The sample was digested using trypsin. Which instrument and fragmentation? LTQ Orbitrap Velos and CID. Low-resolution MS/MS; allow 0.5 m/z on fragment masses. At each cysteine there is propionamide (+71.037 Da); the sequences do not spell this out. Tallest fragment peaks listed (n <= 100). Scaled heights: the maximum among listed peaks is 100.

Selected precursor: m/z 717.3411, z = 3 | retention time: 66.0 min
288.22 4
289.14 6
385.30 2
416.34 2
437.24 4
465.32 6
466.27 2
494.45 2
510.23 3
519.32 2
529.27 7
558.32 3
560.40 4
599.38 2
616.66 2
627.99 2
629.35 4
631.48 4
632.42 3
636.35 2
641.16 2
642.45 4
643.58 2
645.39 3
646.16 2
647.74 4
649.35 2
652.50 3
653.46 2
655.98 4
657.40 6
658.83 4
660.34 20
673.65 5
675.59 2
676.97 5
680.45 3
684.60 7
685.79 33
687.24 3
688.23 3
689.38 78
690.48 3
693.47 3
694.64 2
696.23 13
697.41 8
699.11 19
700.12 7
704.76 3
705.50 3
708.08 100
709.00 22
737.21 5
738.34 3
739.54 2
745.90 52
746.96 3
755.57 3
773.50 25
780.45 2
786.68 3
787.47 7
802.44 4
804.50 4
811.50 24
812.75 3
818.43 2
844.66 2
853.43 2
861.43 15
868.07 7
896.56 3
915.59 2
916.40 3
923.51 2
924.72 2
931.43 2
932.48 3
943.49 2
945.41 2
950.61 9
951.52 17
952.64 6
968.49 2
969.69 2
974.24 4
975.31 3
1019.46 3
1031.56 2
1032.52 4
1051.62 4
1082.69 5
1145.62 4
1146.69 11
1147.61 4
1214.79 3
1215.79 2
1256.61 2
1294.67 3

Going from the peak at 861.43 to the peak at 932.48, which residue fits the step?
Gap of 71.05 observed, consistent with residue mass 71.04 for alanine (A).

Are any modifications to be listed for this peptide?
No, there is none to report.

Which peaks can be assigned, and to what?
* 560.40 = y6
* 689.38 = y7
* 861.43 = y9
* 932.48 = y10
* 1019.46 = y11
* 510.23 = y11²⁺
* 745.90 = y16²⁺
* 811.50 = y17²⁺
* 416.34 = b4
* 529.27 = b5
* 660.34 = b6
* 773.50 = b7
* 690.48 = y7 M+1

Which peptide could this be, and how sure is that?
SSQIIMLPGGFSAGDEPDGSGK [very high, 99%]

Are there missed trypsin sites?
Zero.

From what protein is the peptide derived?
Phosphoribosylformylglycinamidine synthase (purL, Q18CW3), residues 1058 to 1079.

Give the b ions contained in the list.
b4, b5, b6 and b7.